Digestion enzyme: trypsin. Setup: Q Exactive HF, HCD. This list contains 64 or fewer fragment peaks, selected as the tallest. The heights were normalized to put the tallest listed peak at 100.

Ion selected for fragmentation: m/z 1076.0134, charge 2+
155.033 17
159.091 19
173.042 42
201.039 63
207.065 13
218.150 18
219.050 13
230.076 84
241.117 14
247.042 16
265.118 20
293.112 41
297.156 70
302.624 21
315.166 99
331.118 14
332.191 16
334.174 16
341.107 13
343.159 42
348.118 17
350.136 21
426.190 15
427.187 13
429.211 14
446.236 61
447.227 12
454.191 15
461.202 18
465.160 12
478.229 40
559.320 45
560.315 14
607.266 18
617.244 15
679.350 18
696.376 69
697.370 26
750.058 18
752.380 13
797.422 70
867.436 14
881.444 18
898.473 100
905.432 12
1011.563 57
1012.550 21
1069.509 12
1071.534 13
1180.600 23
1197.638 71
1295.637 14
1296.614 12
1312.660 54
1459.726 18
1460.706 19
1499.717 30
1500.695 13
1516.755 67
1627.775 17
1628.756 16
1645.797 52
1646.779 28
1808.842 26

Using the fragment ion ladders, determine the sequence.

The precursor at m/z 1076.0134, charge 2+, has a neutral mass of 2150.012 Da.

For the y series, read from the C-terminus and start from water plus a proton (19.018):
y2 218.150: +199.132 = tentatively A + K, order unknown
y3 332.191: +114.041 = N
y4 446.236: +114.045 = N
y5 559.320: +113.084 = L/I
y6 696.376: +137.056 = H
y7 797.422: +101.046 = T
y8 898.473: +101.051 = T
y9 1011.563: +113.090 = L/I
y10 1197.638: +186.075 = W
y11 1312.660: +115.022 = D
y12 1459.726: +147.066 = F
y13 1516.755: +57.029 = G
y14 1645.797: +129.042 = E
y15 1808.842: +163.045 = Y
Gap from the last y ion to MH+: 342.18 = tentatively R + W, order unknown

The b-ion series, read from the N-terminus, with a start of 1.007 (one proton):
b? 230.076: +229.069 = tentatively D + N, order unknown
b? 343.159: +113.083 = L/I

The steps fix (229.069 Da)LYEGFDWLTTHLNN(199.132 Da), where a mass stands for residues that they leave open. L = Leu or Ile.

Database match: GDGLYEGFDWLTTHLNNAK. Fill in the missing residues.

Gap 229.069 -> GDG (229.070)
Gap 199.132 -> AK (199.132)
The whole peptide comes to 2150.007 Da, against 2150.012 measured.

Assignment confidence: 0.99
Matched peaks:
imm(W) 159.09
y2 218.15
b3 230.08
int(YE-CO) 265.12
int(YE) 293.11
y3-NH3 315.17
y3 332.19
int(GLY) 334.17
b4 343.16
int(YEG) 350.14
y4-NH3 429.21
y4 446.24
y5 559.32
y6-NH3 679.35
y6 696.38
y7 797.42
y8-NH3 881.44
y8 898.47
y9 1011.56
y10-NH3 1180.60
y10 1197.64
y11-NH3 1295.64
y11 1312.66
y12 1459.73
y13-NH3 1499.72
y13 1516.76
y14-H2O 1627.78
y14-NH3 1628.76
y14 1645.80
y15 1808.84